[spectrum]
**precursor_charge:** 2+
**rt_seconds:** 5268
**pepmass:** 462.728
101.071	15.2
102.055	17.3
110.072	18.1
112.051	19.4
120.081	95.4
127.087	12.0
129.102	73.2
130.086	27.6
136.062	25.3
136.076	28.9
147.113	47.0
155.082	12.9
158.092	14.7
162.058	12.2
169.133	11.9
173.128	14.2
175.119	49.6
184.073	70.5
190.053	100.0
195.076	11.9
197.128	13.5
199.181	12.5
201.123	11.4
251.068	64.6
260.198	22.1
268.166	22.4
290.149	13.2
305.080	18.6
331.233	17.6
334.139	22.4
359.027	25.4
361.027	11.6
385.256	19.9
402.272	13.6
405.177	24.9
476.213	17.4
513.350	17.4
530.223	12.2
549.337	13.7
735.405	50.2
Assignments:
imm F 120.081
y1-H2O+ 129.102
y1-NH3+ 130.086
y1+ 147.113
a1+ 162.058
b1+ 190.053
y2+ 260.198
AFA internal 290.149
b2+ 305.080
y3+ 331.233
DAF internal 334.139
y4+ 402.272
DAFA internal 405.177
b5-CH4SO+ 530.223
y5+ 549.337
y7+ 735.405
Candidate peptides:
1. (+42.01)-M(+15.99)DAFAALK (almost certain)
Chemical formula: C41H65N9O13S; Calculated monoisotopic mass: 923.4423 Da; Explained intensity: 51%; Cleavages seen: 7 of 7; From protein: HMG box domain-containing protein (D9Q98_010186, A0A9D4TN92); Location: 1-8; Protein's organism: Chlorella vulgaris; Precursor neutral mass: 923.441 Da

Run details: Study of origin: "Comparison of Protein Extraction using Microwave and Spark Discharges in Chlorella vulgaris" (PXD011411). Organism: Chlorella vulgaris. Conditions of this sample: material: whole cells; treatment: spark discharge; extract: pellet; time: directly processed. Enzymatic digestion was performed using trypsin. Tandem mass spectra were obtained on Q Exactive by means of HCD fragmentation.